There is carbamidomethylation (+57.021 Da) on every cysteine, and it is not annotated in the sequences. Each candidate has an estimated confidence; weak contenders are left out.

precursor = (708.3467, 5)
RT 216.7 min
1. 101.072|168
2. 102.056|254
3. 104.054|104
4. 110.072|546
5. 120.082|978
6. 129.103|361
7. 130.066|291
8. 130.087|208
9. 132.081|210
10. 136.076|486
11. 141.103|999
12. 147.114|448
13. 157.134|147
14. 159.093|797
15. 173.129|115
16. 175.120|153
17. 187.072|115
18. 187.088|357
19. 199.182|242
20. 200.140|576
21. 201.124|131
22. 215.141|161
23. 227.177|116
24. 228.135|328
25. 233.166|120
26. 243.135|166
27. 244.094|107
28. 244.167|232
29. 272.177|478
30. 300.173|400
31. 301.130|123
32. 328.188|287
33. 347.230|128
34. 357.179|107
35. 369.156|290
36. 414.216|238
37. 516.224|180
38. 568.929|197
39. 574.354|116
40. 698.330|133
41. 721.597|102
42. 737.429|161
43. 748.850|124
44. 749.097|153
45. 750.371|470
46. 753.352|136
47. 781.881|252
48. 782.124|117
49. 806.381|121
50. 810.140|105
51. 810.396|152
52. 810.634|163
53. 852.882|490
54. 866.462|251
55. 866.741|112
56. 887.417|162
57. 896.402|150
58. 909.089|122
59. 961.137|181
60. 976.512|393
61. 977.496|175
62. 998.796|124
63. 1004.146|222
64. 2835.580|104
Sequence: IWNLEGVQTAHFVLHSPGMSVCWHPEETFK with an M+1 precursor
Confidence: 45%
Other candidates: IWNLEGVQ[Deamidated]TAHFVLHSPGMSVCWHPEETFK, 40%
Taxon: Homo sapiens
Observed mass: 3536.697 Da (M+1 peak)
Identified fragments, taking the likeliest candidate: y1 +K = 147.114, y6 = 750.371, y7 +H = 887.417, y14++ = 852.882, y14+++ = 568.929, y15++ +S = 896.402, y23+++ = 909.089, y25+++ +GV = 961.137, y26+++ +E = 1004.146, b2 +IW = 300.173, b3 +N = 414.216, y1-H2O = 129.103, y1-NH3 = 130.087, a2 = 272.177, int(NLE) = 357.179, Q immonium = 101.072, E immonium = 102.056, M immonium = 104.054, H immonium = 110.072, F immonium = 120.082, W immonium = 159.093

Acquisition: Species of origin: Homo sapiens. Sample conditions: material: cell line; clinical group: cervical cancer; strain: ME180. Proteolysis was carried out with trypsin. Acquired with HCD fragmentation.